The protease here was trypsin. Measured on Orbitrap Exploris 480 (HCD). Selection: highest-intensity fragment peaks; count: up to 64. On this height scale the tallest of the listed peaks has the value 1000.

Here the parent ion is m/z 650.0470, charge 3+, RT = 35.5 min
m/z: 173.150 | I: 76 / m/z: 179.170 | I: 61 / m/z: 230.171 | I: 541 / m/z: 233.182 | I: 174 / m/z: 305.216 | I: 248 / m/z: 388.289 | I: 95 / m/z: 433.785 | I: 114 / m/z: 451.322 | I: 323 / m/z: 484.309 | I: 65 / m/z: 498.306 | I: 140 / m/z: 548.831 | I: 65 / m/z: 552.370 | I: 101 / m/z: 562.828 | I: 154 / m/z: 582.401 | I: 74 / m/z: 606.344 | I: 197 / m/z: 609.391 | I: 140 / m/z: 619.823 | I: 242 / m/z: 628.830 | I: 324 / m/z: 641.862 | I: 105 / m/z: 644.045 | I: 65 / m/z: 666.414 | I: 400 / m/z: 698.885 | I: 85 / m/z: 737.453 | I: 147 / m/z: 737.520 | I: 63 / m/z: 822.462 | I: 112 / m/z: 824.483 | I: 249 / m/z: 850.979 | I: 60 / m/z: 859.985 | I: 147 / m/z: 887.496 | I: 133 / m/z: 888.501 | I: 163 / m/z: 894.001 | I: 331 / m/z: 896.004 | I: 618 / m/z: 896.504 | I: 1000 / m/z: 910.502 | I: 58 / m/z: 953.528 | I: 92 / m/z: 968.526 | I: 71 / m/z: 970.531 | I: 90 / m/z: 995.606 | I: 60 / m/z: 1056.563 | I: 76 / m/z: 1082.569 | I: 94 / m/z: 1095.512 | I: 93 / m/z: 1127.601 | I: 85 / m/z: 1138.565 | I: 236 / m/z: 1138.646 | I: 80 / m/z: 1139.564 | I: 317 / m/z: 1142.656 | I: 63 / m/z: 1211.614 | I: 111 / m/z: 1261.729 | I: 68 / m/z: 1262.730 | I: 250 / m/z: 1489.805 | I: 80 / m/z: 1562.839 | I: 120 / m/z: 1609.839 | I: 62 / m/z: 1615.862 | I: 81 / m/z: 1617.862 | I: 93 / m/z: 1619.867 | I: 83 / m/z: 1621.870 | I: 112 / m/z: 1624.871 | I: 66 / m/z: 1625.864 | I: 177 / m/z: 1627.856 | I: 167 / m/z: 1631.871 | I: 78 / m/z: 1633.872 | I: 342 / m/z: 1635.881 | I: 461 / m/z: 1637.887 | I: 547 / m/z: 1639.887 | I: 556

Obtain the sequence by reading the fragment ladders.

The uncharged mass of the precursor at m/z 650.0470 (3+) is 1947.119 Da.

y ions, from the C-terminus, starting at water plus a proton (19.018):
y1 451.322: +432.304 = K(+304.21)
y2 552.370: +101.048 = T
y3 609.391: +57.021 = G
y4 666.414: +57.023 = G
y5 737.453: +71.039 = A
y6 824.483: +87.030 = S
y7 953.528: +129.045 = E
y8 1082.569: +129.041 = E
y9 1211.614: +129.045 = E
Delta mass, final y ion to intact peptide (MH+): 736.51 = K(+304.21) with the terminal +304.21

b series, N-terminal end first, starting from the mass of a proton (1.007):
b1 737.520: +736.513 = K(+304.21) with the terminal +304.21
b3 995.606: +258.086 = maybe E + E

The peptide matched here is (tmtpro)-K(tmtpro)EEESAGGTK(tmtpro); its mass is calculated as 1947.109 Da.

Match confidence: confident
Annotation:
305.216 → intact tag
433.785 → b2++
451.322 → y1
498.306 → b3++
552.370 → y2
562.828 → b4++
606.344 → b5++
609.391 → y3
641.862 → b6++
644.045 → prec-H2O+++
666.414 → y4
698.885 → b8++
737.453 → y5
737.520 → b1
824.483 → y6
953.528 → y7
995.606 → b3
1082.569 → y8
1211.614 → y9